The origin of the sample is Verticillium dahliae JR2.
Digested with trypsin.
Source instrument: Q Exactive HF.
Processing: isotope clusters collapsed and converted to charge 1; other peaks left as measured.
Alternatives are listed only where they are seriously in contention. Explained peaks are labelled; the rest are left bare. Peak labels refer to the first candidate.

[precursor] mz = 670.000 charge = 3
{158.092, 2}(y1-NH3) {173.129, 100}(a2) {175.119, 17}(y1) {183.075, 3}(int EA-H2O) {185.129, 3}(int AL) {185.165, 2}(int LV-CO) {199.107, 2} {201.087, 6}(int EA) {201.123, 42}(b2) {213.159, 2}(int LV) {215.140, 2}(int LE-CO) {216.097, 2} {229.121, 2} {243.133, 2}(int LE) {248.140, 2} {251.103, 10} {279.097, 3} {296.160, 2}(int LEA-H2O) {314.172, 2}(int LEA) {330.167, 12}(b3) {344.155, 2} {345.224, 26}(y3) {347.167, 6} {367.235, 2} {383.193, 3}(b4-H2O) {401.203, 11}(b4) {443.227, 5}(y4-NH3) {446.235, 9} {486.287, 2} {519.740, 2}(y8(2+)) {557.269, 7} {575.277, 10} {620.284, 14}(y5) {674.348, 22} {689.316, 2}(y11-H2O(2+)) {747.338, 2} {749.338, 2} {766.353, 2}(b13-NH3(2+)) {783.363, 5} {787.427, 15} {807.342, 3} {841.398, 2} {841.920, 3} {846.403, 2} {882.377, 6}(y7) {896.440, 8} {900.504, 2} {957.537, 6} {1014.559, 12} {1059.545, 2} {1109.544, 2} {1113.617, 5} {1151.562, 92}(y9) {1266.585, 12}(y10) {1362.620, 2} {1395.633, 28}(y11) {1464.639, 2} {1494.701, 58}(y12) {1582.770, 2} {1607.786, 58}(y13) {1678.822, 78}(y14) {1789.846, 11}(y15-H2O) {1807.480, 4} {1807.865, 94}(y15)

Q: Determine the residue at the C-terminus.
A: Arginine, R.

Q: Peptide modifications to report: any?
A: Yes, the peptide has carbamidomethylation on C13.

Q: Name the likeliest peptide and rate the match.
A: SLEALVEDIRFDC[+57.0215]DVAR [0.99]

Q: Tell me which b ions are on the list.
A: b2, b3 and b4.

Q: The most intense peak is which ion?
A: The ion observed at m/z 173.129 is a2. It represents the first 2 residues (SL), charge 1+, minus CO.

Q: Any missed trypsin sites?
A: Number missed: 1, directly after R10.